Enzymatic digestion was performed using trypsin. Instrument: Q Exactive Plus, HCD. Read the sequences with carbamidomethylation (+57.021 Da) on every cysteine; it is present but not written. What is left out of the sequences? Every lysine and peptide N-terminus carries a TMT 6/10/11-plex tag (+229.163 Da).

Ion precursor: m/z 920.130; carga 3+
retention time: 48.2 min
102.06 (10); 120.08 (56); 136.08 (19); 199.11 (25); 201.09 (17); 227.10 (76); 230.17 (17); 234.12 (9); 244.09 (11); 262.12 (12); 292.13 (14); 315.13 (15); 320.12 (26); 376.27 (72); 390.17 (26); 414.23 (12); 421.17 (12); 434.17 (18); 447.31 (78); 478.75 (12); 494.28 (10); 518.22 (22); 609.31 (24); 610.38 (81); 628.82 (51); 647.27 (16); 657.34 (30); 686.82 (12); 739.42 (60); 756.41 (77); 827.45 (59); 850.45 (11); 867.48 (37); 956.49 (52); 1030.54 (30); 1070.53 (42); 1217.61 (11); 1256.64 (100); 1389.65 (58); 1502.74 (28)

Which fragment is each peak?
y1 +K	376.27
y2 +A	447.31
y3 +Y	610.38
y4 +E	739.42
y5 +Q	867.48
y6 +Y	1030.54
y8 +PE	1256.64
y8++	628.82
b2 +YT	494.28
b3 +Y	657.34
b4 +V	756.41
b5 +A	827.45
b6 +E	956.49
b7 +N	1070.53
b8 +F	1217.61
b10 +GD	1389.65
b11 +L	1502.74
y5-NH3	850.45
PE-CO internal	199.11
AE internal	201.09
PE internal	227.10
NF-CO internal	234.12
EN internal	244.09
NF internal	262.12
YQ internal	292.13
AEN internal	315.13
FGD internal	320.12
PEY internal	390.17
EYQ internal	421.17
NFGD internal	434.17
PEYQ internal	518.22
PEYQE internal	647.27
imm. E	102.06
imm. F	120.08
imm. Y	136.08
intact tag	230.17

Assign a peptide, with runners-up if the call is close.
YTYVAENFGDLPEYQEYAK
Confidence: firm

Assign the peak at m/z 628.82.
m/z 628.82: y8++, the last 8 residues (PEYQEYAK), charge 2+.

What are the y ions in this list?
y1, y2, y3, y4, y5, y6 and y8.

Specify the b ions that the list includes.
b2, b3, b4, b5, b6, b7, b8, b10 and b11.

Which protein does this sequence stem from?
Outer membrane protein assembly factor BamD (DQK91_06850, A0A6P1ZJD9), residues 192 to 210.